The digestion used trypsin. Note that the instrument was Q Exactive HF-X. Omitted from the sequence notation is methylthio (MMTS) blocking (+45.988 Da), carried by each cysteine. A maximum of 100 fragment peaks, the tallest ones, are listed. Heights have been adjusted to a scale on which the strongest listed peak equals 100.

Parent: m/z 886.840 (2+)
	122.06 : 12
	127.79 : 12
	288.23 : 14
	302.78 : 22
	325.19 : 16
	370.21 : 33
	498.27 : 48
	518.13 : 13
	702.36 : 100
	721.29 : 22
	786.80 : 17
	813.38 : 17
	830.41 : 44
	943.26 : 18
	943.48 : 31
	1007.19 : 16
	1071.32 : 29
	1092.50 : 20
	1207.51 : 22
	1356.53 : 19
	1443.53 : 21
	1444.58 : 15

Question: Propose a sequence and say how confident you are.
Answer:
  EAESCDCLQGFQLTH	confident, 99%

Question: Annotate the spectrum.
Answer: y6 at 702.36 | y4 at 498.27 | y7 at 830.41 | y3 at 370.21 | b9 at 1071.32 | y10 at 1207.51 | y12 at 1443.53 | y9 at 1092.50 | y11 at 1356.53 | b8 at 943.26 | y13++ at 786.80 | y7-NH3 at 813.38

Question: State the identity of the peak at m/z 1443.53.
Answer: Peak at m/z 1443.53, assigned y12: the last 12 residues (SCDCLQGFQLTH), charge 1+.

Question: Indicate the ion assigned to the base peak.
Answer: The ion at m/z 702.36 is y6, corresponding to the last 6 residues (GFQLTH), charge 1+.

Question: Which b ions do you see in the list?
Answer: b8 and b9.

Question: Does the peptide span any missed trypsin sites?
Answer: None present.